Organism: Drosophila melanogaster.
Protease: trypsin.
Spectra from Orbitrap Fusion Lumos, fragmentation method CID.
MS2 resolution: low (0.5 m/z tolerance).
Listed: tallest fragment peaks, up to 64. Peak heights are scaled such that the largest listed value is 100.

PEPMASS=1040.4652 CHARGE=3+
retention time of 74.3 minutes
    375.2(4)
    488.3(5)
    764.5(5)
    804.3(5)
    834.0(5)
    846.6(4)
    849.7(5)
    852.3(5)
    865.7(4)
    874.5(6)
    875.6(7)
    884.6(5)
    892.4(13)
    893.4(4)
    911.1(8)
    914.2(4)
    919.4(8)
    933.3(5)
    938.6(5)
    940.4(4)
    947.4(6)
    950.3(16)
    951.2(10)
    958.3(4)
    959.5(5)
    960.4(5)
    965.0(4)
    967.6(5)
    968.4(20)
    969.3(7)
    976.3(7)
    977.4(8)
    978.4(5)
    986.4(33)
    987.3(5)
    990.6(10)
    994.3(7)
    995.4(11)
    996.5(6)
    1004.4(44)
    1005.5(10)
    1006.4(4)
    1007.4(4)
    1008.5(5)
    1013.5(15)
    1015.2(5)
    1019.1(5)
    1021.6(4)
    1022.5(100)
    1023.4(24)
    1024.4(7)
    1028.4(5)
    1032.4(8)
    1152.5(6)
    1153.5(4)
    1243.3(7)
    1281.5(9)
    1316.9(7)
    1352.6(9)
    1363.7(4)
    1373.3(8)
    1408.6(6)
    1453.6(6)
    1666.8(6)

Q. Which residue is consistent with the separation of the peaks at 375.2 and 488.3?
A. The two peaks differ by 113.1; this matches leucine or isoleucine (L/I), residue mass 113.1.

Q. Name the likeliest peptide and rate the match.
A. [+304.2071]-IAADEDIDDTDGMTAEEMQEM[+15.9949]LAER
Confidence in the match: 0.98

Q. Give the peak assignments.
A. 375.2 is y3, 488.3 is y4, 804.3 is b5, 834.0 is b13^2, 884.6 is b14^2, 892.4 is y7, 893.4 is y7 M+1, 919.4 is b6, 986.4 is y17^2, 1023.4 is y8, 1024.4 is y8 M+1, 1032.4 is b7, 1152.5 is y9, 1153.5 is y9 M+1, 1281.5 is y10, 1352.6 is y11, 1363.7 is b10, 1373.3 is b22^2, 1408.6 is b23^2, 1453.6 is y12, 1666.8 is b13

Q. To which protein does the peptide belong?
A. Peptidyl-prolyl cis-trans isomerase (Ppil4, Q9XYZ6), residues 191 to 215.

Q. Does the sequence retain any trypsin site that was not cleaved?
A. Missed cleavages: none.